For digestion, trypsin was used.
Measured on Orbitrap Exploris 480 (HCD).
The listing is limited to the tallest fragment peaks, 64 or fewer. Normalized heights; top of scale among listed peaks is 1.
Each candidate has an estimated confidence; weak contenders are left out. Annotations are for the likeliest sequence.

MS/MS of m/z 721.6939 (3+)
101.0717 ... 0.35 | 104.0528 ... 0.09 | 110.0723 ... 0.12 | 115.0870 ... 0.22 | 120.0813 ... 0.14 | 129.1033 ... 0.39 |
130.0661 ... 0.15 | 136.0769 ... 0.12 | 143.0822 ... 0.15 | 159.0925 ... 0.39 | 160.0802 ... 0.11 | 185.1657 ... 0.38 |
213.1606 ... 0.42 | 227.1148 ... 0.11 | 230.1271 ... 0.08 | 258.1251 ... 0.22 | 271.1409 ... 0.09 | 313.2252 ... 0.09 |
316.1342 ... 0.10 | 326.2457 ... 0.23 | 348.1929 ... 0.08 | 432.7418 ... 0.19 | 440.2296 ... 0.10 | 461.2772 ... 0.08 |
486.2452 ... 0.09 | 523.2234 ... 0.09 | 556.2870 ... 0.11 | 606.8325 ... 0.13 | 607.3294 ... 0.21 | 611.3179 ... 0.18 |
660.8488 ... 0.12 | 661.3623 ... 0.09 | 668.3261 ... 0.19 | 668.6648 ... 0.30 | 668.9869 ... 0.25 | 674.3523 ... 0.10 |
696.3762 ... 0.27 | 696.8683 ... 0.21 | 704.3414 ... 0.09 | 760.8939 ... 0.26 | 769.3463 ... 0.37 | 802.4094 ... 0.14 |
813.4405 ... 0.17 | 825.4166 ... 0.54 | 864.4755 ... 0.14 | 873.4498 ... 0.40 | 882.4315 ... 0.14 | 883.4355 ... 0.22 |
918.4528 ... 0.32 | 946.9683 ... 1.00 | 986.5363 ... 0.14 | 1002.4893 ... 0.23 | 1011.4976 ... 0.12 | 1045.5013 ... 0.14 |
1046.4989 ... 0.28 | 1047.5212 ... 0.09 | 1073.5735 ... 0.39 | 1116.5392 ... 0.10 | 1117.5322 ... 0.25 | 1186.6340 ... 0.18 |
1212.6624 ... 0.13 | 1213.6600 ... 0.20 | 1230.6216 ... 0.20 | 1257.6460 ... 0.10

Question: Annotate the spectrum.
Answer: y16^2+ at 946.9683; y14^2+ at 825.4166; Imm-W at 159.0925; Imm-Q at 101.0717; y15^2+ at 918.4528; y18^2+ at 1046.4989; y12^2+ at 696.3762; y13^2+ at 760.8939; y17-17^2+ at 1002.4893; a2 at 115.0870; y7^2+ at 432.7418; y10^2+ at 611.3179; b2 at 143.0822; y7 at 864.4755; Imm-F at 120.0813; y11^2+ at 660.8488; b3 at 271.1409

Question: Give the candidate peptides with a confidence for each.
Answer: AAQGWEEAVLEDGETVRFR
Match probability: 0.99
Probable co-eluting peptide: VILAYLGEEGGLHA, 2+, precursor 721.40. Ions: b2 at 213.1606; y2 at 227.1148; b3 at 326.2457; y9 at 882.4315; y10 at 1045.5013; y11 at 1116.5392